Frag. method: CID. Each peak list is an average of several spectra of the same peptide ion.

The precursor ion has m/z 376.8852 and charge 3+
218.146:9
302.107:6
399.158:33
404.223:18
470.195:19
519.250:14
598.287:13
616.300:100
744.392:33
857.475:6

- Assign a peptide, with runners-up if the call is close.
  TVALKPDWAK (0.99)

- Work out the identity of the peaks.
  218.146 y2 | 302.107 int DW | 399.158 int PDW | 404.223 y3 | 470.195 int PDWA | 519.250 y4 | 598.287 y5-18 | 616.300 y5 | 744.392 y6 | 857.475 y7

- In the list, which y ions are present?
  y2, y3, y4, y5, y6 and y7.

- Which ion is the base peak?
  m/z 616.300 represents y5, namely the last 5 residues (PDWAK), charge 1+.

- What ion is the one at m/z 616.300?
  m/z 616.300 is due to y5, that is, the last 5 residues (PDWAK), charge 1+.